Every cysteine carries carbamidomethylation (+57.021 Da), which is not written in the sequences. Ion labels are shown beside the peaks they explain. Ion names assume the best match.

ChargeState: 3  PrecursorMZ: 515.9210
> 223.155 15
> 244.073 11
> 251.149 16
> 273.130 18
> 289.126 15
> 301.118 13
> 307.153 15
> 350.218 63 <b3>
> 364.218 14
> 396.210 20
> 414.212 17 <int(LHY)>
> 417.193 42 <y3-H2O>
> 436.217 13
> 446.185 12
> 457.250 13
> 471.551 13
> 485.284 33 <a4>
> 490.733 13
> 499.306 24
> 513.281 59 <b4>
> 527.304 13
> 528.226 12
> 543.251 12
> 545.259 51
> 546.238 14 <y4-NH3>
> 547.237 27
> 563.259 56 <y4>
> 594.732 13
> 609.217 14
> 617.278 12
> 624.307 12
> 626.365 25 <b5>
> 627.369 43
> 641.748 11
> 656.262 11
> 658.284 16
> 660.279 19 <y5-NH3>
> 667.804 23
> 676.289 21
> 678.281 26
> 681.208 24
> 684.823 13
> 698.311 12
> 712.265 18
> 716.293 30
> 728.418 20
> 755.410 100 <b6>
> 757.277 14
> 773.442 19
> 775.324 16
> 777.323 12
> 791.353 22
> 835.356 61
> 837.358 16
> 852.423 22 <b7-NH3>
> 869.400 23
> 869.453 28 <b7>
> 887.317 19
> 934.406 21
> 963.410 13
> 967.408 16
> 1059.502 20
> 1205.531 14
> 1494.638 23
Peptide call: VLHYIENNQQCK
ID confidence: high, 99%
Calculated monoisotopic mass: 1544.7406 Da
Explained intensity: 33%
Backbone bonds with an ion: 6 of 11
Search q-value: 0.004
Observed mass: 1544.741 Da
Termini: one end was not made by the enzyme
Order not fixed by the main ion series: V1-H3, Q9-K12

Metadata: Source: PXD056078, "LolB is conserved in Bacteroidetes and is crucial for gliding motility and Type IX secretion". Organism: Flavobacterium johnsoniae. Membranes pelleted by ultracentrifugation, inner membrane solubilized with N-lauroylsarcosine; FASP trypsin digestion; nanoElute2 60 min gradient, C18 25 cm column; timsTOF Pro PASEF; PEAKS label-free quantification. enzyme=trypsin. Spectra were acquired on timsTOF Pro.